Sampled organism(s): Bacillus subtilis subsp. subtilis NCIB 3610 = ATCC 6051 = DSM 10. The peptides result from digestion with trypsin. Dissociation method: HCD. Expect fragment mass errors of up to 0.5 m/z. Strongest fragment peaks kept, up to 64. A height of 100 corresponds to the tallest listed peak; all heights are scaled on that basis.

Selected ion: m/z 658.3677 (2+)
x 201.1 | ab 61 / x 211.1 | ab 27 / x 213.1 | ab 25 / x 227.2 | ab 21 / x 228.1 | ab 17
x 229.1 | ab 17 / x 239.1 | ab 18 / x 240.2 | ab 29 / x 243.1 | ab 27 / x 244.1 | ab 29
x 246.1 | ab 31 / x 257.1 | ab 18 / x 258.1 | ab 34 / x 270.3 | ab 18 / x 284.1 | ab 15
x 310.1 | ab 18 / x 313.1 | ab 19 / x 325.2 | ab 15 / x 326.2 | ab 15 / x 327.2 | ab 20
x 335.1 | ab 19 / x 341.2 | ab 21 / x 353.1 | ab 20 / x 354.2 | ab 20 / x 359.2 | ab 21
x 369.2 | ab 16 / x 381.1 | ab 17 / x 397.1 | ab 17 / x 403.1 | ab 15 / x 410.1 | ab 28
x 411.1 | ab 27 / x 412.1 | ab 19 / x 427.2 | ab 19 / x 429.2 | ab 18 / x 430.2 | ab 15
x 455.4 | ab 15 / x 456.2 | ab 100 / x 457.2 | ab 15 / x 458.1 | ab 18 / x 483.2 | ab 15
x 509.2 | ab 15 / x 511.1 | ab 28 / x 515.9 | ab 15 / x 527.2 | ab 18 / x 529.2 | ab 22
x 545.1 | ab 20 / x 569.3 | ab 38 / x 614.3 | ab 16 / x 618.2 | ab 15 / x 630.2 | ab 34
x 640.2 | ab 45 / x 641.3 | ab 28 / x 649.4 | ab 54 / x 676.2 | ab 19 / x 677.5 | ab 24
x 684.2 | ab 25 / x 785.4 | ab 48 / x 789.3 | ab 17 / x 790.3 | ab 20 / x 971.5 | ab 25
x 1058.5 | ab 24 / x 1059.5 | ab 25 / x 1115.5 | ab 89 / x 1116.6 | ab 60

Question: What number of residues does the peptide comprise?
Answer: 12 residues.

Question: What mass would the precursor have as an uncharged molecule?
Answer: 1314.721 Da = 2 × (m/z − 1.00728).

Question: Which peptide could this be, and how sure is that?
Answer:
  TVGSWTDLPLVK, probability 99%

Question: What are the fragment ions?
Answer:
b2	201.1
y2-NH3	229.1
b3-H2O	240.2
y2	246.1
b3	258.1
y3-H2O	341.2
y3	359.2
y4	456.2
y4 iso1	457.2
y5	569.3
b6-H2O	614.3
precursor-H2O++	649.4
y6	684.2
y7	785.4
y8	971.5
y9	1058.5
y10	1115.5
y10 iso1	1116.6

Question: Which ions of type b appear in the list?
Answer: b2 and b3.

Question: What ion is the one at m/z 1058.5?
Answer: The ion y9 gives the peak at m/z 1058.5; it corresponds to the last 9 residues (SWTDLPLVK), charge 1+.

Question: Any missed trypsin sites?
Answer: Missed sites: 0.

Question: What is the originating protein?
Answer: 2,3-diketo-5-methylthiopentyl-1-phosphate enolase (mtnW, O31666), residues 29 to 40.